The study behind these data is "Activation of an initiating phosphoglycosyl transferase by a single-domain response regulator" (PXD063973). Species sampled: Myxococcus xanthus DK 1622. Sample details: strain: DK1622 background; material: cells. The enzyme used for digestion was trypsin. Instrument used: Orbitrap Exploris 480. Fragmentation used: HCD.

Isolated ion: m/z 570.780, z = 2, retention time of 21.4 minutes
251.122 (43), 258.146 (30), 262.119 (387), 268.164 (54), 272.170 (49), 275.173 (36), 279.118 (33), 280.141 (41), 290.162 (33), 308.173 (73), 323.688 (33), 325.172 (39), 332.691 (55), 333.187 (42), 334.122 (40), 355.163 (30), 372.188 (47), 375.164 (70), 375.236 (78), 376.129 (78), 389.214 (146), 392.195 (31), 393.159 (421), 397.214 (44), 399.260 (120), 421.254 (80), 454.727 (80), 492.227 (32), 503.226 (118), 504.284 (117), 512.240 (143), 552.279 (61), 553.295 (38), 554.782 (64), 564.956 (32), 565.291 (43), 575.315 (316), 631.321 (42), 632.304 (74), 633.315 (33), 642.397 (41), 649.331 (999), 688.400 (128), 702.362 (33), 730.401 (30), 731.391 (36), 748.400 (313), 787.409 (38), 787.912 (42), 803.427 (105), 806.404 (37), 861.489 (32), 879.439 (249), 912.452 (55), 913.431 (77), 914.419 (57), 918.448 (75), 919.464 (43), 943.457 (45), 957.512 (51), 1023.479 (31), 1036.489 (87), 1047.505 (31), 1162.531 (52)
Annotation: 275.173 is y2 +QK, 389.214 is y3 +N, 552.279 is y4 +Y, 649.331 is y5 +P, 325.172 is y5++, 748.400 is y6 +V, 879.439 is y7 +M, 262.119 is b2 +NF, 393.159 is b3 +M, 492.227 is b4 +V, 258.146 is y2-NH3, 372.188 is y3-NH3, 632.304 is y5-NH3, 376.129 is b3-NH3, 251.122 is internal-FM-CO, 279.118 is internal-FM, 375.164 is internal-PYN, 503.226 is internal-PYNQ
Candidate sequences:
#1 NFMVPYNQK (confidence 0.99)
PTMs: none
Elemental formula: C52H77N13O14S
Bonds covered: 6 of 8
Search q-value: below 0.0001
From protein: Amine oxidase domain-containing protein (MXAN_1943, Q1DAZ2)
Location: 148-156
Measured neutral mass: 1139.545 Da
Order not shown by the fragments: N1-F2, Q8-K9
Further peaks fit a co-eluting peptide: HGLLKDEDDLAESLR/3 at m/z 570.96, with 308.173 is b3, 375.236 is y3, 421.254 is b4, 575.315 is y5, 688.400 is y6, 803.427 is y7, 918.448 is y8, 1023.479 is b9, 1162.531 is y10